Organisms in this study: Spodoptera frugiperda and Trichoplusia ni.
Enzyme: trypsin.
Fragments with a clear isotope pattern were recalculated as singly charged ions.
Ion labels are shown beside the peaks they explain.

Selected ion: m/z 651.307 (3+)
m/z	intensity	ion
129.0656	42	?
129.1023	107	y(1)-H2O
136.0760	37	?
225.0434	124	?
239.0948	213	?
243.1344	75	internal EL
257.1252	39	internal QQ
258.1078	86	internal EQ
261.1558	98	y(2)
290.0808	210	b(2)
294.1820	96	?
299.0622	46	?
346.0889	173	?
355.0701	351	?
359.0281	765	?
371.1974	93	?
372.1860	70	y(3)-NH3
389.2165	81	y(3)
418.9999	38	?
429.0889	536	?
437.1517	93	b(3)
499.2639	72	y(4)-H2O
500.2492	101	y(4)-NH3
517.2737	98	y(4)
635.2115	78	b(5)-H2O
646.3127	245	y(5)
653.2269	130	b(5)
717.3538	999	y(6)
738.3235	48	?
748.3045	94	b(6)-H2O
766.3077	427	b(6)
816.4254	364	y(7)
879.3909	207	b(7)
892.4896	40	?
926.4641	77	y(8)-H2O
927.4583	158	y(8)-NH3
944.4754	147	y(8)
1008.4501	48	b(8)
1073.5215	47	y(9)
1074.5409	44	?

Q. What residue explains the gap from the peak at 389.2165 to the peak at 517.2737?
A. The observed gap, 128.0572, agrees with the residue mass of glutamine (Q), 128.0586.

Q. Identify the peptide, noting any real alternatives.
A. C[+57.0215]EFSELLEQVAEQQNK (confident)

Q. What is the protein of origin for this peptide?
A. Dynactin subunit 2 (LOC118269162, A0A2H1W8L2, Spodoptera frugiperda), residues 104 to 119; it is shared, with other genes numbering 1.

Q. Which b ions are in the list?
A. b2, b3, b5, b6, b7 and b8.

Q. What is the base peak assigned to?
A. m/z 717.3538: y(6), the last 6 residues (AEQQNK), charge 1+.

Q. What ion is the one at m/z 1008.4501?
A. The ion observed at m/z 1008.4501 is b(8). It represents the first 8 residues (CEFSELLE), charge 1+.